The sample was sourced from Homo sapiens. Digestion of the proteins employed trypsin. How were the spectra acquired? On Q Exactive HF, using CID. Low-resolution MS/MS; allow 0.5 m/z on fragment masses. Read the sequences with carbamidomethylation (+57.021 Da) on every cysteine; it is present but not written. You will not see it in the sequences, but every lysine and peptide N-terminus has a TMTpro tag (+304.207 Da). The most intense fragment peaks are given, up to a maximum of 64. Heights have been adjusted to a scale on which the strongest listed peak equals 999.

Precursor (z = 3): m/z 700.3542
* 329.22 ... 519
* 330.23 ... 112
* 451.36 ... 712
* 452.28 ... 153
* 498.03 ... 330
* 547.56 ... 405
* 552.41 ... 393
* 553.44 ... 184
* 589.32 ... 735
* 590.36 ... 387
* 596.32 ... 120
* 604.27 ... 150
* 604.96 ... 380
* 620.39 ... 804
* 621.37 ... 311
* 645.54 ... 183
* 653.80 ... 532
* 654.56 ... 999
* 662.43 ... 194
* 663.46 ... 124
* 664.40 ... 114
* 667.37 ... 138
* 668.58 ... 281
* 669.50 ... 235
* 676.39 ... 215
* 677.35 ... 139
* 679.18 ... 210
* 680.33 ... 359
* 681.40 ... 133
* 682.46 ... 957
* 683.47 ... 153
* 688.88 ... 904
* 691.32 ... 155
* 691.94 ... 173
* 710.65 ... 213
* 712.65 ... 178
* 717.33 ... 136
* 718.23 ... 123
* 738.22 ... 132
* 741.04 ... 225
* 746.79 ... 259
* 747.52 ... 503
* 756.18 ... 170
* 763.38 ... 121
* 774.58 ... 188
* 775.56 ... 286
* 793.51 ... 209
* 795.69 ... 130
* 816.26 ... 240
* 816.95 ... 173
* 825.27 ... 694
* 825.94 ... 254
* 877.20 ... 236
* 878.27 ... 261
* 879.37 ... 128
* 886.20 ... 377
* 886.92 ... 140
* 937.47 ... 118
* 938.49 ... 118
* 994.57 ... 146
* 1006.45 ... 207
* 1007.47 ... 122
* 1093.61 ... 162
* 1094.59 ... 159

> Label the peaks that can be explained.
b3+ = 620.39, y5+ = 589.32, y3+ = 329.22, b8++ = 547.56, b14++ = 886.20, b3+ isotope = 621.37, y8+ = 878.27, y6+ = 676.39, y9+ = 1006.45, b5+ = 774.58, b11++ = 712.65, y13++ = 691.94, b12++ = 756.18, b8+ = 1093.61, b7+ = 994.57, b4+ = 717.33, y8+ isotope = 879.37, y9+ isotope = 1007.47, y7+ = 763.38, b6+ = 937.47

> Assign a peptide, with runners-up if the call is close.
PAFPGYGVQDSSPYPGR, probability 0.99

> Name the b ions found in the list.
b3, b4, b5, b6, b7, b8, b11, b12 and b14.

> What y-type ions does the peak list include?
y3, y5, y6, y7, y8, y9 and y13.

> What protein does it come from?
Retinoic acid-induced protein 1 (RAI1, Q7Z5J4), residues 95 to 111.